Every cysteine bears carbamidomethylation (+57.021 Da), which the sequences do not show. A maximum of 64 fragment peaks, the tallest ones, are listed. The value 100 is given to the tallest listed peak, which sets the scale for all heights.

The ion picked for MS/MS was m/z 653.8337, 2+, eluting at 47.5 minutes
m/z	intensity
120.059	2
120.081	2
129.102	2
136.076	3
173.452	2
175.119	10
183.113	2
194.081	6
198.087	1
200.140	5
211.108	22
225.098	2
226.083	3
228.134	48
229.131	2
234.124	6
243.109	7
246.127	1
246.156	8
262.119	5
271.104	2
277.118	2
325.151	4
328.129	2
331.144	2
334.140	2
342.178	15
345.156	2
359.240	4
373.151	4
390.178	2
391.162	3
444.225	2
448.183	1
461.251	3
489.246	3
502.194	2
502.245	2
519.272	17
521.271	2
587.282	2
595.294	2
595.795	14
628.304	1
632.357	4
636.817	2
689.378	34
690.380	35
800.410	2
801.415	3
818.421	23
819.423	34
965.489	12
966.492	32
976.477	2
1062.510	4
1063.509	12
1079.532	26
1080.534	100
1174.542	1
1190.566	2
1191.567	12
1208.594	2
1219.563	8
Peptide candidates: {"VQNFEGICIAR": "99%"}
Modified residues: only the fixed ones
Chemical formula: C56H91N17O17S
Monoisotopic mass: 1305.6500 Da
Error: +2.2 ppm
Intensity explained: 49%
Bond coverage: 9 of 10
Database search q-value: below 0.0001
Precursor neutral mass: 1305.653 Da
Stretches of unproven order: V1-Q2
Annotation: y1 = 175.12, y2 = 246.16, y3 = 359.24, y4 = 519.27, y5 = 632.36, y6 = 689.38, y7 = 818.42, y8 = 965.49, y9 = 1079.53, b2 = 228.13, b3 = 342.18, b4 = 489.25, y2-NH3 = 229.13, y4-NH3 = 502.25, y7-H2O = 800.41, y9-NH3 = 1062.51, y10-NH3 = 1190.57, y10-H2O(2+) = 595.29, b2-NH3 = 211.11, b3-NH3 = 325.15, a2 = 200.14, a4 = 461.25, int NF-CO = 234.12, int QN = 243.11, int NF = 262.12, int FE = 277.12, int GIC = 331.14, int FEG = 334.14, int NFE-H2O = 373.15, int QNF = 390.18, int NFE = 391.16, int GICI = 444.23, int NFEG = 448.18, imm(F) = 120.08

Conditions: Species in the dataset: Sulfurospirillum multivorans and Sulfurospirillum cavolei NBRC 109482. Recorded for this sample: material: cells; extract: crude extract, short SDS gel cleanup. The sample was digested using trypsin. The peptide ions were fragmented by HCD; the mass spectrometer was Orbitrap Fusion.